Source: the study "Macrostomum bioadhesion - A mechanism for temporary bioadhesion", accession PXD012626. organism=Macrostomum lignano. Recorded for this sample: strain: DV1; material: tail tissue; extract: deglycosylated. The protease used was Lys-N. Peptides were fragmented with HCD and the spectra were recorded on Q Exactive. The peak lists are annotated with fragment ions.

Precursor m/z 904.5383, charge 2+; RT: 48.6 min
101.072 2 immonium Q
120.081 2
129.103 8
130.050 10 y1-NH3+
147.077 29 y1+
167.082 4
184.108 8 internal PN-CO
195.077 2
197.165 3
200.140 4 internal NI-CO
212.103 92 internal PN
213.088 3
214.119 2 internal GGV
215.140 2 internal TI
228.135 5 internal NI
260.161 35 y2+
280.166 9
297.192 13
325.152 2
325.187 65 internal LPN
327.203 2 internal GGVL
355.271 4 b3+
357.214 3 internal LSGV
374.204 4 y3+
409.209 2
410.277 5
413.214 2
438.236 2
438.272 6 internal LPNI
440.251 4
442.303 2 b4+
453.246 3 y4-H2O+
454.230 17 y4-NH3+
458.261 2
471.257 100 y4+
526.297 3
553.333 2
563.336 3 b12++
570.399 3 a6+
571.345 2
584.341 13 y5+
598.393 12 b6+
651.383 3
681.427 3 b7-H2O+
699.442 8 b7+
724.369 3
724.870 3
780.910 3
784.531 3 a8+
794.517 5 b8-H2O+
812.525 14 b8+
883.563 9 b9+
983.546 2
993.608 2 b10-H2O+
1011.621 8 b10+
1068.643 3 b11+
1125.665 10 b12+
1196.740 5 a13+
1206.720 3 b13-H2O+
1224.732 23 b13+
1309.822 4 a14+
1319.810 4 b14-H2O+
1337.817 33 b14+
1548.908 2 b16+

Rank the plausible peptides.
1. KLLSGVTIAQGGVLPNIQ - 99%

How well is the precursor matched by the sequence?
Calc. m/z 904.5356, error +2.9 ppm.